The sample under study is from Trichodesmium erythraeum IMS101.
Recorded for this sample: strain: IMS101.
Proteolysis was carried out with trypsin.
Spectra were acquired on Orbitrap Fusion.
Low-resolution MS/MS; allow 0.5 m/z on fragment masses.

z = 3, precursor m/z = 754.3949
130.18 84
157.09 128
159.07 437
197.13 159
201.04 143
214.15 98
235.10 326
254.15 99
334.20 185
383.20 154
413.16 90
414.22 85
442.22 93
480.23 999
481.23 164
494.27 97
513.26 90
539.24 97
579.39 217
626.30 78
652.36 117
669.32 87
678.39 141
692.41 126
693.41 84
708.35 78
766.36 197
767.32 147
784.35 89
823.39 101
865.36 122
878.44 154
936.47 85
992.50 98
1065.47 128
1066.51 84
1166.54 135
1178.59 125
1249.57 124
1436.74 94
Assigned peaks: y4+ (480.23) | Imm-W (159.07) | y5+ (579.39) | b7-H2O+ (766.36) | y4+ iso1 (481.23) | y7+ (878.44) | y3+ (383.20) | b3++ (157.09) | b10-H2O+ (1065.47) | y6+ (692.41) | y9+ (1178.59) | b8-H2O+ (865.36) | b6-NH3+ (652.36) | y8+ (992.50) | a2+ (214.15) | b5-NH3+ (539.24) | b4+ (442.22) | b7+ (784.35) | b6+ (669.32) | b9-H2O+ (936.47) | b10-H2O+ iso1 (1066.51) | b11-H2O++ (626.30)
Hits:
* QLAENLDVAEWNWLVPHVK (99%)
Theoretical neutral mass: 2260.1641 Da; Mass error: -0.5 ppm; Intensity explained: 63%; Bonds covered: 11 of 18; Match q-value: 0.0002; Protein match: DUF2288 domain-containing protein (Tery_1820, Q114J7); Location: 7-25; Stretches of unproven order: Q1-A3, N5-L6, V8-E10, H17-K19